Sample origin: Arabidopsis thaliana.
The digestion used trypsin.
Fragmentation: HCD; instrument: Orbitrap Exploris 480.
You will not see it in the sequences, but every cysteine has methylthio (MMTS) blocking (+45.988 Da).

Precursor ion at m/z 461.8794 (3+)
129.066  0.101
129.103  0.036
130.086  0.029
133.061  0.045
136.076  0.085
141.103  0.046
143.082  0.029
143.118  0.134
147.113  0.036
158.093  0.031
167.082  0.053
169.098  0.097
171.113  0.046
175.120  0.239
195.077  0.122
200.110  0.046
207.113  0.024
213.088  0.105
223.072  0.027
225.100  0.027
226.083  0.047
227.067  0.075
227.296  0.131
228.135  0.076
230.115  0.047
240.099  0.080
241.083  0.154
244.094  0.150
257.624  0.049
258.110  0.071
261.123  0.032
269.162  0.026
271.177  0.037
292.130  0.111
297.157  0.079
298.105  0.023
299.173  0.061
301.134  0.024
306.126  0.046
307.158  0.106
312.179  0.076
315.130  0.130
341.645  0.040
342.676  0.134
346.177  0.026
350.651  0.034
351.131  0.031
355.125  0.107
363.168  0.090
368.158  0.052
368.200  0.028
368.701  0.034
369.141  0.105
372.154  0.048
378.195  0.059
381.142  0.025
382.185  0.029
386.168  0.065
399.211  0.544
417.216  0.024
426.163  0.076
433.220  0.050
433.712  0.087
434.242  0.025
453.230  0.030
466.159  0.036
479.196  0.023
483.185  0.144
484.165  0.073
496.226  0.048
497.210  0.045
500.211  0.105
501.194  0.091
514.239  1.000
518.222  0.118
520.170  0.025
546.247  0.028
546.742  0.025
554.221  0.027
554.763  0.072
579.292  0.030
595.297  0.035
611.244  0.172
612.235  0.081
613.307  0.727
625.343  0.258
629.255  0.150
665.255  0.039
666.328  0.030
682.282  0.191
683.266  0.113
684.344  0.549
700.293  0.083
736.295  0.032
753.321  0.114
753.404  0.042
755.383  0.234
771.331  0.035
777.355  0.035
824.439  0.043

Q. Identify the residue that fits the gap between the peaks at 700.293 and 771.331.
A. Gap of 71.038 observed, consistent with residue mass 71.037 for alanine (A).

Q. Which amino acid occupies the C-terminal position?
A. Arginine, i.e. R.

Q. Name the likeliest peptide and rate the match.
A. QEQDQAAVDSHR
Probability correct: 0.99

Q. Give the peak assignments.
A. 175.120 y1+, 312.179 y2+, 399.211 y3+, 200.110 y3++, 514.239 y4+, 257.624 y4++, 613.307 y5+, 307.158 y5++, 684.344 y6+, 342.676 y6++, 755.383 y7+, 378.195 y7++, 258.110 b2+, 386.168 b3+, 501.194 b4+, 629.255 b5+, 700.293 b6+, 771.331 b7+, 158.093 y1-NH3+, 382.185 y3-NH3+, 496.226 y4-H2O+, 497.210 y4-NH3+, 595.297 y5-H2O+, 666.328 y6-H2O+, 433.220 y8-H2O++, 433.712 y8-NH3++, 554.763 y10-H2O++, 240.099 b2-H2O+, 241.083 b2-NH3+, 368.158 b3-H2O+, 369.141 b3-NH3+, 483.185 b4-H2O+, 484.165 b4-NH3+, 611.244 b5-H2O+, 682.282 b6-H2O+, 683.266 b6-NH3+, 753.321 b7-H2O+, 230.115 a2+, 143.082 internal AA, 143.118 internal AV-CO, 171.113 internal AV, 225.100 internal SH, 244.094 internal QD, 315.130 internal DQA, 372.154 internal QDQ

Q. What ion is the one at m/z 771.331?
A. Assignment for m/z 771.331: b7+, i.e. the first 7 residues (QEQDQAA), charge 1+.

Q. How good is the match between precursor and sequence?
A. The calculated value is m/z 461.8798, and the resulting error is -0.8 ppm.

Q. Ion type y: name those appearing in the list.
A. y1, y2, y3, y4, y5, y6 and y7.